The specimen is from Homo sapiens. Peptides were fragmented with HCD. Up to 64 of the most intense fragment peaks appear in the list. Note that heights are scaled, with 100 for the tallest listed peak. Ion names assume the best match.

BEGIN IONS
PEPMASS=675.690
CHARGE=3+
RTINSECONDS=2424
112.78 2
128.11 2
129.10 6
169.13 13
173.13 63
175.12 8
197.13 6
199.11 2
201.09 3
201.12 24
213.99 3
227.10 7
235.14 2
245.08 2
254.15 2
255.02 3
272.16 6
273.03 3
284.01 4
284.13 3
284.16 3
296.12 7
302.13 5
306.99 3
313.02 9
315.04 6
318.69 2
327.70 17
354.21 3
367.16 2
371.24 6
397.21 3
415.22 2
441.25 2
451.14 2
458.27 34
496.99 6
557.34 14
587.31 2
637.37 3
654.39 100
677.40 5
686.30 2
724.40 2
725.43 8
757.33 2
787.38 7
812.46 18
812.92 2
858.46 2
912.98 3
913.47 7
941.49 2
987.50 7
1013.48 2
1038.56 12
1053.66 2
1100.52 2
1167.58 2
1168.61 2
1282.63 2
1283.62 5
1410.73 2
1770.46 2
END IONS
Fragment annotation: 175.12 y1 +R, 371.24 y3 +PV, 458.27 y4 +S, 557.34 y5 +V, 654.39 y6 +P, 327.70 y6^2, 725.43 y7 +A, 812.46 y8 +S, 941.49 y9 +E, 1038.56 y10 +P, 1167.58 y11 +E, 1282.63 y12 +D, 1410.73 y13 +K, 812.92 y15^2 +TL, 912.98 y17^2 +AE, 201.12 b2 +SI, 272.16 b3 +A, 858.46 b8, 987.50 b9 +E, 354.21 y3-17, 441.25 y4-17, 637.37 y6-17, 318.69 y6-18^2, 254.15 b3-18, 1283.62 b12-17, 173.13 a2, 169.13 PV-28 internal, 197.13 PV internal, 199.11 EP-28 internal, 201.09 AE internal, 227.10 EP internal, 245.08 DE internal, 284.13 AET-18 internal, 284.16 PVS internal, 302.13 AET internal, 415.22 IAET internal
Possible sequences:
1. SIAETLKDEPESAPVSPVR (99%)
PTMs: none
Matched intensity: 80%
Protein's organism: Homo sapiens
Precursor neutral mass: 2024.048 Da
Residues the ladder does not order: S1-I2, T5-L6, P17-V18